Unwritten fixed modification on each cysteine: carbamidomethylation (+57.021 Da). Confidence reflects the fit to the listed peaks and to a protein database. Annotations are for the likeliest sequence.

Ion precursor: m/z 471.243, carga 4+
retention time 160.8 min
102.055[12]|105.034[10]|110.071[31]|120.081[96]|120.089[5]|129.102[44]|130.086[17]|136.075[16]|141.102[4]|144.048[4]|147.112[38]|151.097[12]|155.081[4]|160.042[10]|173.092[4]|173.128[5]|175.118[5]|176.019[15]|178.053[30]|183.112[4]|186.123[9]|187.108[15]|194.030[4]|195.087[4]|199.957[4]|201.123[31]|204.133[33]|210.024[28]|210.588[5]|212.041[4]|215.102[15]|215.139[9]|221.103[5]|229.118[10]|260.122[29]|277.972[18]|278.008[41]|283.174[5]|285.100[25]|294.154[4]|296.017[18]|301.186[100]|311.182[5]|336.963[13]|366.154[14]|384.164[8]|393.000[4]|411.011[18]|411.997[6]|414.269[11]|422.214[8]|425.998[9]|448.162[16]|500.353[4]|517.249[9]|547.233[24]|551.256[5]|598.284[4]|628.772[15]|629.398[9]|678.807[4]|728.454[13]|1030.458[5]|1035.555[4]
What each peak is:
301.19  y3
120.08  Imm-F
129.10  y1-H2O
147.11  y1
204.13  y2
110.07  Imm-H
285.10  b2
547.23  b4
130.09  y1-NH3
136.08  Imm-Y
448.16  b3
187.11  y2-NH3
215.10  int. DV
628.77  b10++
151.10  y3++
414.27  y4
186.12  y2-H2O
384.16  b3-CH4SO
221.10  b2-CH4SO
283.17  y3-H2O
155.08  int. PG
Shortlist:
- HM(+15.99)YVFGDFKDVLIPGK: very high
Chemical formula: C89H132N20O23S | Calculated mass: 1880.9495 Da | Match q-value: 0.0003 | Measured neutral mass: 1880.943 Da

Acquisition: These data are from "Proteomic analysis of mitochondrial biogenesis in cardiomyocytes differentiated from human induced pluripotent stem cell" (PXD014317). Species in the dataset: Homo sapiens and Mus musculus. Sample conditions: material: heart; time: neonatal (postnatal day 1); extract: mitochondria-enriched protein extract. Digested with trypsin. Mass spectrometer used: Q Exactive.